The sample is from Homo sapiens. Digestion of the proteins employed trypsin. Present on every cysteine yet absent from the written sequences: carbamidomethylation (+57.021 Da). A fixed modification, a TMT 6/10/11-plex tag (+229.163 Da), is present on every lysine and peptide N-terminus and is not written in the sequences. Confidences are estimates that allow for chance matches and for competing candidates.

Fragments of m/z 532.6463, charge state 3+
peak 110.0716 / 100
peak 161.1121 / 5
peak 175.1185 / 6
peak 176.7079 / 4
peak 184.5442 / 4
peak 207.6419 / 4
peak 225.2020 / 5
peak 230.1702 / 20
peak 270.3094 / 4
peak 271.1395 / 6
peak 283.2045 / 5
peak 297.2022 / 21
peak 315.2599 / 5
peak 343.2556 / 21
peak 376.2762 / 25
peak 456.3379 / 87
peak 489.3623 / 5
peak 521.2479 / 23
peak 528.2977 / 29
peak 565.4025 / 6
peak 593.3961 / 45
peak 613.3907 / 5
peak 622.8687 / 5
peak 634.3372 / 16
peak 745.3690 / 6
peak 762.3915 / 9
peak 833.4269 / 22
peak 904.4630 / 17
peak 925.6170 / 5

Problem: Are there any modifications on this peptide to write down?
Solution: No, nothing to report.

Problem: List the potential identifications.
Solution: LLHVAAQIASGMR, 99%

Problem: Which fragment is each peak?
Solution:
- 110.0716: immonium H
- 175.1185: y1
- 230.1702: cleaved tag
- 271.1395: int(AAQ)
- 297.2022: b3++
- 315.2599: a1
- 343.2556: b1
- 456.3379: b2
- 521.2479: y5
- 565.4025: a3
- 593.3961: b3
- 634.3372: y6
- 745.3690: y7-NH3
- 762.3915: y7
- 833.4269: y8
- 904.4630: y9

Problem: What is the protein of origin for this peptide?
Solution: Epithelial discoidin domain-containing receptor 1 (DDR1, Q08345), residues 743 to 755.

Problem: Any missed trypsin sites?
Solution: Missed sites: 0.